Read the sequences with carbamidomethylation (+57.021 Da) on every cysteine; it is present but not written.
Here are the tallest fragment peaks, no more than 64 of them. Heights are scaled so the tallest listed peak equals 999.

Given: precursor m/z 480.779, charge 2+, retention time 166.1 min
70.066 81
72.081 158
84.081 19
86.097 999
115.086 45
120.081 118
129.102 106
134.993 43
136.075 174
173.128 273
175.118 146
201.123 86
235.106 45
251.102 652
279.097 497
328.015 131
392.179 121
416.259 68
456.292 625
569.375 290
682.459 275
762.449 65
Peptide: DYLLPALR - confident
Modified residues: none; Explained intensity: 77%; Cleavages seen: 4 of 7; Protein: Aminotransferase (PP_4692, Q88DX6); Location: 299-306
What each peak is:
70.066  imm. P
86.097  imm. L/I
136.075  imm. Y
175.118  y1+
251.102  a2+
279.097  b2+
392.179  b3+
456.292  y4+
569.375  y5+
682.459  y6+

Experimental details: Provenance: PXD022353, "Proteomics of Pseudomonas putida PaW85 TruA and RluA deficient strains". The analysed material came from Pseudomonas putida KT2440. Conditions of this sample: strain: PaW85 (KT2440 isogenic); material: whole cells; genotype: truA deletion; medium: M9 glucose + casamino acids; time: mid-log phase. Proteolysis: trypsin. Instrument for these spectra: LTQ Orbitrap XL.